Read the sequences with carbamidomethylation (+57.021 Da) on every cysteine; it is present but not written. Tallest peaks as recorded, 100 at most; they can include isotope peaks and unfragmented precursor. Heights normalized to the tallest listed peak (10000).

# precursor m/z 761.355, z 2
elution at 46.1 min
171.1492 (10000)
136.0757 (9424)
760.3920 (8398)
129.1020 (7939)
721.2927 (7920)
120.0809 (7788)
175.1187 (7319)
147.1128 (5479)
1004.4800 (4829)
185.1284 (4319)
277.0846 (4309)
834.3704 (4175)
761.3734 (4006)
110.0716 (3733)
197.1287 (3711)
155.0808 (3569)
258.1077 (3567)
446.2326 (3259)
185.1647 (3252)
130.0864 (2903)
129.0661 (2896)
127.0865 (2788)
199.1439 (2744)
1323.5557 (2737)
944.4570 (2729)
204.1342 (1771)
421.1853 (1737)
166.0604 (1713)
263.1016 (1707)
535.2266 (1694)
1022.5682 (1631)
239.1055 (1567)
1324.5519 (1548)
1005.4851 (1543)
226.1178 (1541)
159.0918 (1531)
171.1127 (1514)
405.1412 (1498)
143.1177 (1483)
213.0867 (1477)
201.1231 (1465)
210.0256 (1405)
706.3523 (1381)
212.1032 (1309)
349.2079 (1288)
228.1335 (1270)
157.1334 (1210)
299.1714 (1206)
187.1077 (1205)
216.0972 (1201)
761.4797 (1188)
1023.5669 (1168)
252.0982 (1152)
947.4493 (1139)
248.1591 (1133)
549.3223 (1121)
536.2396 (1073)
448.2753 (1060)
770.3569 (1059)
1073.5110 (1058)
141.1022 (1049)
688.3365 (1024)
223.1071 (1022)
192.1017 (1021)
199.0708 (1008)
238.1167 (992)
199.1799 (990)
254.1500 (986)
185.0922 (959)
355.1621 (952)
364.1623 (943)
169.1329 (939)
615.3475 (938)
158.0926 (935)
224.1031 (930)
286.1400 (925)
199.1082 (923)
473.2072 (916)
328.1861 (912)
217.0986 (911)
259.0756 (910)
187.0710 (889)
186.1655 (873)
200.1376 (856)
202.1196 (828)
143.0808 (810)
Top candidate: GAEM(+15.99)IGLLGENGCGK 0.99
Modified residues: oxidation on M4
Calculated mass: 1520.6963 Da
Intensity explained: 27%
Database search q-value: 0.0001
Annotated peaks:
* 129.1020 = y1-H2O+
* 721.2927 = y7+
* 147.1128 = y1+
* 1004.4800 = y10+
* 834.3704 = y8+
* 258.1077 = b3+
* 130.0864 = y1-NH3+
* 129.0661 = b2+
* 204.1342 = y2+
* 421.1853 = y4+
* 535.2266 = y5+
* 1005.4851 = y10+ 13C
* 405.1412 = b4+
* 187.1077 = y2-NH3+
* 947.4493 = y9+
* 688.3365 = b7+
* 364.1623 = y3+

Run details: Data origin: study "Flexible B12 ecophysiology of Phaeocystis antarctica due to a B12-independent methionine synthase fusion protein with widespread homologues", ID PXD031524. The material is from Phaeocystis antarctica. Enzymatic digestion was performed using trypsin. The instrument was Q Exactive.